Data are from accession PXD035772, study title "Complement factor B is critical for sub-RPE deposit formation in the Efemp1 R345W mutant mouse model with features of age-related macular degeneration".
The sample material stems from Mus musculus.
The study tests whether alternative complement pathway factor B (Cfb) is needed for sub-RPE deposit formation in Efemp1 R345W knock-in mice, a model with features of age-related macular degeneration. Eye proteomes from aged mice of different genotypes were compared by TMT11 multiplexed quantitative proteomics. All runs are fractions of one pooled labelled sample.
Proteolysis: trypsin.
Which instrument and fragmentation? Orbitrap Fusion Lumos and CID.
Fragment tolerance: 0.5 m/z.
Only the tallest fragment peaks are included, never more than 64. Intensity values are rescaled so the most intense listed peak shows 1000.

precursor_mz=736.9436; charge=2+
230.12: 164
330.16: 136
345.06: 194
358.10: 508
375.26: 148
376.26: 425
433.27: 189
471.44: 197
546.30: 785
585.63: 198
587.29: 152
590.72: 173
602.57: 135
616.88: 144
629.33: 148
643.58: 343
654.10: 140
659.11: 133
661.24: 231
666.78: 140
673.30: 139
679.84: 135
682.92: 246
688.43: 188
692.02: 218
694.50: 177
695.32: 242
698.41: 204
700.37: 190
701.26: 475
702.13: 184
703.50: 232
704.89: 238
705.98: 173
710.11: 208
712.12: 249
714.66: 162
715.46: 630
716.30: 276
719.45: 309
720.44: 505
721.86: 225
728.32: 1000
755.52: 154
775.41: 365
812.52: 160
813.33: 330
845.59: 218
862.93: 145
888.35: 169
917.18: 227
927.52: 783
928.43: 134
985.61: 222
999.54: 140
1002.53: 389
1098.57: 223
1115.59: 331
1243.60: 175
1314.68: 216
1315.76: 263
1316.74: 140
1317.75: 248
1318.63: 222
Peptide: (+229.16)-QINLNDLGK(+229.16)
Probability: 99%
Theoretical neutral mass: 1471.8764 Da; Precursor mass error: -2.6 ppm; Cleavages seen: 8 of 8; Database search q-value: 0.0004; Source protein: Prolyl-tRNA synthetase associated domain-containing protein 1 (Prorsd1, Q9D820); Protein's organism: Mus musculus; Measured neutral mass: 1471.873 Da
Fragment ions: {"330.16": "a1", "358.10": "b1", "376.26": "y1", "433.27": "y2", "546.30": "y3", "661.24": "y4", "698.41": "b4", "728.32": "precursor-H2O²⁺", "775.41": "y5", "812.52": "b5", "888.35": "y6", "927.52": "b6", "928.43": "b6 M+1", "1002.53": "y7", "1098.57": "y8-NH3", "1115.59": "y8"}